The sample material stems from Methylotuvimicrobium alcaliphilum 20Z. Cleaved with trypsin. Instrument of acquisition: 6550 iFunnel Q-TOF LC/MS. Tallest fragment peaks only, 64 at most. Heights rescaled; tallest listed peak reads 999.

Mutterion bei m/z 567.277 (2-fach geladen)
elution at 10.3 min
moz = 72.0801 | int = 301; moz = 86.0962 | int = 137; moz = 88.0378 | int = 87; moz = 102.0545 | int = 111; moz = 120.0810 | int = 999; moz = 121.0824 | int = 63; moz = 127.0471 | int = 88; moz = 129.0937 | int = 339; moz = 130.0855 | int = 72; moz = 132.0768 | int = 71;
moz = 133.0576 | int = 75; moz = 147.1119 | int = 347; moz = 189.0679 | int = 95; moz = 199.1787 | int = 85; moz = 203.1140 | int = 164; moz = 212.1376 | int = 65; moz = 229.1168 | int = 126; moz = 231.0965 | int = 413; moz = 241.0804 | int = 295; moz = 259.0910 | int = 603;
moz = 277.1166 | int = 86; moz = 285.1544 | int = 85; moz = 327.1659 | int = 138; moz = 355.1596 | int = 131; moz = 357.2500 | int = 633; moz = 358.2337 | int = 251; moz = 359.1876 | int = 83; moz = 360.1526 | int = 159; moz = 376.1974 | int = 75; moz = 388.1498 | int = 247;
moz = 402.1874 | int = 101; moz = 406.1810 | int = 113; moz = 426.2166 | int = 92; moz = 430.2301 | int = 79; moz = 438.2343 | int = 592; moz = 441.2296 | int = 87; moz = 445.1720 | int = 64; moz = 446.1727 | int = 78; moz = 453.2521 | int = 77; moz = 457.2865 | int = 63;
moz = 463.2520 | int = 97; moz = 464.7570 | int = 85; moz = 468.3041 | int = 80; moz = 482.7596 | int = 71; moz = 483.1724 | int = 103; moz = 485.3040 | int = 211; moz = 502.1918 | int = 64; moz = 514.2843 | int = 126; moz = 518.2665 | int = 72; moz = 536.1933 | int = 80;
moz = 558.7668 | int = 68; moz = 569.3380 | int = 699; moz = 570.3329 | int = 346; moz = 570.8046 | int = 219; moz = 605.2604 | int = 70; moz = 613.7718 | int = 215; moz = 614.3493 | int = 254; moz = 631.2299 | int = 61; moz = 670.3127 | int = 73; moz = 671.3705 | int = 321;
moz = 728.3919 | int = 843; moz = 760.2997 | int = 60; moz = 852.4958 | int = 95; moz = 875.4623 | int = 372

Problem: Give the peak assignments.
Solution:
m/z 147.11: y1 +K
m/z 357.25: y3 +PL
m/z 485.30: y4 +Q
m/z 614.35: y5 +E
m/z 671.37: y6 +G
m/z 728.39: y7 +G
m/z 875.46: y8 +F
m/z 438.23: y8^2+
m/z 259.09: b2 +EE
m/z 130.09: y1-NH3
m/z 241.08: b2-H2O
m/z 388.15: b3-H2O
m/z 445.17: b4-H2O
m/z 502.19: b5-H2O
m/z 631.23: b6-H2O
m/z 102.05: a1
m/z 231.10: a2
m/z 558.77: prec-NH3^2+
m/z 277.12: internal-EF
m/z 355.16: internal-EQP
m/z 86.10: imm. L/I
m/z 120.08: imm. F
m/z 121.08: imm. F isotope

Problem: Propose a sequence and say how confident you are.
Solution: EEFGGEQPLK (high, 99%)

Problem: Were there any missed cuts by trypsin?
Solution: There are none.

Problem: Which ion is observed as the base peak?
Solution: Assignment for m/z 120.0810: imm. F, i.e. the immonium ion of phenylalanine.